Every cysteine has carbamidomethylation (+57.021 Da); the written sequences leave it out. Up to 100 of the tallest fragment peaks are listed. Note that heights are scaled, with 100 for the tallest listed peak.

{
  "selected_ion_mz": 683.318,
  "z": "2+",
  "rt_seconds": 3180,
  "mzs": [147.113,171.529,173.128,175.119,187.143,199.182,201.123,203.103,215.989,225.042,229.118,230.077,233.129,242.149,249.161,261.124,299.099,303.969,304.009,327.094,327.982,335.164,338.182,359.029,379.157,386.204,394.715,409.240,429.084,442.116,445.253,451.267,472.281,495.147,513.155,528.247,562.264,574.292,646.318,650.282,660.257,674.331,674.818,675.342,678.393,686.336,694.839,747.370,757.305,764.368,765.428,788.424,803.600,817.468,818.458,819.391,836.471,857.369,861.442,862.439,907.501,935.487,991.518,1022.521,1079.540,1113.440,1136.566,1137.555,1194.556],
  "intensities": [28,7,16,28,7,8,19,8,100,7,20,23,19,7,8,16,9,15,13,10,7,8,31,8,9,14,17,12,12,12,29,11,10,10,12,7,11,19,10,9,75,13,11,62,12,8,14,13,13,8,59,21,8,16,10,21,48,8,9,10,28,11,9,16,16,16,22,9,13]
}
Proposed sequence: DNGGDAASNLLYR, high, 90%
Modifications: none | Calculated monoisotopic mass: 1364.6321 Da | Matched intensity: 32% | Cleavages seen: 10 of 12
Fragment ions: y1 at 175.119, b2 at 230.077, b4-NH3 at 327.094, y2 at 338.182, ASNL internal at 386.204, b5-NH3 at 442.116, y8-H2O 2+ at 445.253, y3 at 451.267, b6-NH3 at 513.155, parent-NH3 2+ at 674.818, y5 at 678.393, y6 at 765.428, y7-H2O at 818.458, y7 at 836.471, y8 at 907.501, y9 at 1022.521, y10 at 1079.540, y11 at 1136.566

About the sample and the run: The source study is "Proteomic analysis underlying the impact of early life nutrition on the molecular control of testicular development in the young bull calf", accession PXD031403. The sample is from Bos taurus. The sample: material: testes parenchyma. Enzyme used for proteolysis: trypsin. Recorded with HCD fragmentation (instrument: Q Exactive).